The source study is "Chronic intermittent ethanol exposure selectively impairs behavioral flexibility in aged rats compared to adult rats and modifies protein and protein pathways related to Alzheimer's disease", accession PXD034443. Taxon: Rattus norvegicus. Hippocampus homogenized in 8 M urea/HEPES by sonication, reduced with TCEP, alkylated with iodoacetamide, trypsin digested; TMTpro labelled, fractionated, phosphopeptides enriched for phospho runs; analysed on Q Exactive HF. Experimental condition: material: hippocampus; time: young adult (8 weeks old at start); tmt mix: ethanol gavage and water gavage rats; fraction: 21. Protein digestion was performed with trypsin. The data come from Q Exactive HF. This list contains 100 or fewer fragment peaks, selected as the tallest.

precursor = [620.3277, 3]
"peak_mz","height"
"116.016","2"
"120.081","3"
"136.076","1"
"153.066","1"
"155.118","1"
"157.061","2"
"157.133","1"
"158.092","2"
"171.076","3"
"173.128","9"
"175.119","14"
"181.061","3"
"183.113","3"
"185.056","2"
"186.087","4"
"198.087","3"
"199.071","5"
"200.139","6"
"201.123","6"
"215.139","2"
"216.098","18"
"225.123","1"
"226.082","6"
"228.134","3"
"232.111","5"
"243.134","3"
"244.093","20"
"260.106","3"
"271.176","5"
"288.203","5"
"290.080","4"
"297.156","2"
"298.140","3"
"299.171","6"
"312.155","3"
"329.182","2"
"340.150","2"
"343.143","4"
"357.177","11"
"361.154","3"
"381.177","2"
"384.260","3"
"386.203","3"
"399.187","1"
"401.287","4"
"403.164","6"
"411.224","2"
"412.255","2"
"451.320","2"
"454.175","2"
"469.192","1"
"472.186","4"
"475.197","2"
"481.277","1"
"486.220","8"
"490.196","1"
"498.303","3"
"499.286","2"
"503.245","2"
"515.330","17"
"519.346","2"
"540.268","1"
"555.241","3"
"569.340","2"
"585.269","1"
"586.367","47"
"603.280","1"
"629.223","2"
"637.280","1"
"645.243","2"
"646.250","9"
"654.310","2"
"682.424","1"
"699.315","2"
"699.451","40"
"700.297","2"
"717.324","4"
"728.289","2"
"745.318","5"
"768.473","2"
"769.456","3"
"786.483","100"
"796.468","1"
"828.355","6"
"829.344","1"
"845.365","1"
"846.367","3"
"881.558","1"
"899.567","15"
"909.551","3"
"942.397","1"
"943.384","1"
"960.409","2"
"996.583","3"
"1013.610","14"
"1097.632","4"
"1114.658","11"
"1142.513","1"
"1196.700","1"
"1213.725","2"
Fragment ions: 175.119 [y1]; 288.203 [y2]; 401.287 [y3]; 515.330 [y4]; 586.367 [y5]; 699.451 [y6]; 786.483 [y7]; 899.567 [y8]; 1013.610 [y9]; 1114.658 [y10]; 1213.725 [y11]; 244.093 [b2]; 357.177 [b3]; 486.220 [b4]; 646.250 [b5]; 745.318 [b6]; 846.367 [b7]; 960.409 [b8]; 158.092 [y1-17]; 271.176 [y2-17]; 384.260 [y3-17]; 498.303 [y4-17]; 569.340 [y5-17]; 682.424 [y6-17]; 768.473 [y7-18]; 769.456 [y7-17]; 881.558 [y8-18]; 996.583 [y9-17]; 1097.632 [y10-17]; 1196.700 [y11-17]; 226.082 [b2-18]; 340.150 [b3-17]; 469.192 [b4-17]; 629.223 [b5-17]; 728.289 [b6-17]; 828.355 [b7-18]; 829.344 [b7-17]; 942.397 [b8-18]; 943.384 [b8-17]; 1142.513 [b10-18]; 216.098 [a2]; 329.182 [a3]; 717.324 [a6]; 173.128 [internal VT-28]; 183.113 [internal VT-18]; 186.087 [internal AN]; 200.139 [internal NI-28]; 201.123 [internal VT]; 215.139 [internal EL-28]; 225.123 [internal EL-18]; 228.134 [internal NI]; 232.111 [internal C[+57.0215]V-28]; 243.134 [internal EL]; 260.106 [internal C[+57.0215]V]; 290.080 [internal EC[+57.0215]]; 299.171 [internal LAN]; 343.143 [internal C[+57.0215]VT-18]; 361.154 [internal C[+57.0215]VT]; 386.203 [internal SLAN]; 403.164 [internal LEC[+57.0215]]; 412.255 [internal LANI]; 475.197 [internal C[+57.0215]VTN]; 490.196 [internal EC[+57.0215]VT]
What it could be: {"NELEC[+57.0215]VTNISLANIIR": "almost certain"}
Matched intensity: 86% | Observed mass: 1857.961 Da